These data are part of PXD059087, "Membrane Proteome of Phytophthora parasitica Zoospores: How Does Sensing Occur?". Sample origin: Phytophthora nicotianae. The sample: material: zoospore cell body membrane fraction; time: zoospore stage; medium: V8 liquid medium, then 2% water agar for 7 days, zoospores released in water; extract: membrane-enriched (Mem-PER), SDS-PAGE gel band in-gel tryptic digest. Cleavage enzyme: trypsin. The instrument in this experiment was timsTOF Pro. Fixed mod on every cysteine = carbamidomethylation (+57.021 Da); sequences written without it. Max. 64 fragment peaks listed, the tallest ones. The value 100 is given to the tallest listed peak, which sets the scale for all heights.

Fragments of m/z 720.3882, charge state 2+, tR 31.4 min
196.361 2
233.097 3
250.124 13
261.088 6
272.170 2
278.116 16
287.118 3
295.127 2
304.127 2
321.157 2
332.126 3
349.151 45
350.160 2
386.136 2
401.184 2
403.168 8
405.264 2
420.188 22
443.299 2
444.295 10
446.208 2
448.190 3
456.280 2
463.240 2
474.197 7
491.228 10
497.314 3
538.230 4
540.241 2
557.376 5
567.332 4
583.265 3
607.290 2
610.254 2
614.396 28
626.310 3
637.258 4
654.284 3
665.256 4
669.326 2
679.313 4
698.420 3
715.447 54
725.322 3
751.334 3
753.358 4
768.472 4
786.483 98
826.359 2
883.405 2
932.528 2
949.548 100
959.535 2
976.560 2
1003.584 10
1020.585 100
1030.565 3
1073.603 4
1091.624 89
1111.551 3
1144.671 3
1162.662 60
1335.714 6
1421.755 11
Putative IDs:
- NYAAAYATGLLVGR [0.99]
PTMs: none
Calculated monoisotopic mass: 1438.7569 Da
Matched intensity: 85%
Neutral mass: 1438.762 Da
Fragment annotation: [(444.295, "y4"), (557.376, "y5"), (614.396, "y6"), (715.447, "y7"), (786.483, "y8"), (949.548, "y9"), (1020.585, "y10"), (1091.624, "y11"), (1162.662, "y12"), (278.116, "b2"), (349.151, "b3"), (420.188, "b4"), (491.228, "b5"), (654.284, "b6"), (725.322, "b7"), (826.359, "b8"), (883.405, "b9"), (698.420, "y7-NH3"), (768.472, "y8-H2O"), (932.528, "y9-NH3"), (1073.603, "y11-H2O"), (261.088, "b2-NH3"), (332.126, "b3-NH3"), (403.168, "b4-NH3"), (474.197, "b5-NH3"), (637.258, "b6-NH3"), (321.157, "a3")]